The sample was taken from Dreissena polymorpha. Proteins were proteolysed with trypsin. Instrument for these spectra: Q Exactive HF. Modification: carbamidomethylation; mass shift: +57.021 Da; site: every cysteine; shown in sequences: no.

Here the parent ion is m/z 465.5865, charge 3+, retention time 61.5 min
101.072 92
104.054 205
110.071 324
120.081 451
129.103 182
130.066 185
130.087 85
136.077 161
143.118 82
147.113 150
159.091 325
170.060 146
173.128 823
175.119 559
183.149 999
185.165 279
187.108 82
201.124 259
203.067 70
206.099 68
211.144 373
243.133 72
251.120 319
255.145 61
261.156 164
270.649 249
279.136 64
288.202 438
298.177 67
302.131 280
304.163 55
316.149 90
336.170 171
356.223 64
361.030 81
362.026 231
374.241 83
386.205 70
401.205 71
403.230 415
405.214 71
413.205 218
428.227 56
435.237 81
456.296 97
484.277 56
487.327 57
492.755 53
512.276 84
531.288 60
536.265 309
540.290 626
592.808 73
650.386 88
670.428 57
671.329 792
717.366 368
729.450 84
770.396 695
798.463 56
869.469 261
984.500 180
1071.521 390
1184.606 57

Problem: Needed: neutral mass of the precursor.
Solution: Neutral mass = 3 × (m/z − 1.00728) = 1393.738 Da.

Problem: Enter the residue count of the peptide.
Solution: Its length is 12 residues.

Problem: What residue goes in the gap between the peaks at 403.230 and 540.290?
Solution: The residue mass of histidine (H) is 137.059, which matches the gap of 137.060.

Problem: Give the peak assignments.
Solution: 104.054 -> immonium M, 110.071 -> immonium H, 173.128 -> internal LS-28, 175.119 -> y1, 183.149 -> a2, 201.124 -> internal LS, 203.067 -> internal SD, 211.144 -> b2, 270.649 -> y4(2+), 298.177 -> internal PLS, 304.163 -> y2, 316.149 -> internal LSD, 336.170 -> y5(2+), 386.205 -> y3-17, 401.205 -> internal SDVV, 403.230 -> y3, 413.205 -> internal PLSD, 435.237 -> y7(2+), 492.755 -> y8(2+), 536.265 -> y9(2+), 540.290 -> y4, 592.808 -> y10(2+), 671.329 -> y5, 770.396 -> y6, 869.469 -> y7, 984.500 -> y8, 1071.521 -> y9, 1184.606 -> y10

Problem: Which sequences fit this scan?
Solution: IPLSDVVMHVER 99%

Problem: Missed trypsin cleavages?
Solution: No.